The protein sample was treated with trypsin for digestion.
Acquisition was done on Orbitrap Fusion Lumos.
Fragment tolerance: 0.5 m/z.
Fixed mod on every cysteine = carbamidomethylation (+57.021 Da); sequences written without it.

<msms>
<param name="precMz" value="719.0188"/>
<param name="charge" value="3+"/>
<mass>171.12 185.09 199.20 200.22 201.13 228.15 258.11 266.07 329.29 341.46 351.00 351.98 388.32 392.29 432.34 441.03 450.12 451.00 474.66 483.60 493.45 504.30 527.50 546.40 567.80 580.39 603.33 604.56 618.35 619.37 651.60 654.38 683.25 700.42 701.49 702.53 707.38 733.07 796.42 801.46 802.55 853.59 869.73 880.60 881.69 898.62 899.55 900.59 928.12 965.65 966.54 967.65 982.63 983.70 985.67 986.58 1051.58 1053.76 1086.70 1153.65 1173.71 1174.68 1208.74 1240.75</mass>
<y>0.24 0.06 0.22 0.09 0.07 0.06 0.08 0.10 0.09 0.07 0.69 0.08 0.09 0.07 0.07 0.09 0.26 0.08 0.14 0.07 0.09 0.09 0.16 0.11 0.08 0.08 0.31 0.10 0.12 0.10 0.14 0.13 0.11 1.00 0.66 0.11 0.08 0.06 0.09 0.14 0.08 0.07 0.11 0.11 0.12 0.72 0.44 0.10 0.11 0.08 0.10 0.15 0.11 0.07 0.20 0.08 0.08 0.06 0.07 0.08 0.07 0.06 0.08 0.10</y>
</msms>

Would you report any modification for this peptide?
None to report.

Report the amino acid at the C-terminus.
R, that is, arginine.

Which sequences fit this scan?
EGPPSWSQLSTSPTPGSAAAAR [0.99]

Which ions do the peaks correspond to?
228.15 is y2-H2O, 266.07 is b3-H2O, 351.00 is y8^2, 388.32 is y4, 450.12 is y10^2 or b5-H2O, 493.45 is y11^2, 546.40 is y6, 603.33 is y7, 654.38 is b6, 700.42 is y8, 796.42 is b16-H2O^2, 801.46 is y9, 802.55 is y9+i, 880.60 is y10-H2O, 898.62 is y10, 899.55 is y10+i, 965.65 is b9-NH3, 982.63 is b9, 983.70 is b9+i, 985.67 is y11, 986.58 is y11+i, 1051.58 is b10-H2O, 1086.70 is y12, 1153.65 is b11-NH3, 1173.71 is y13, 1174.68 is y13+i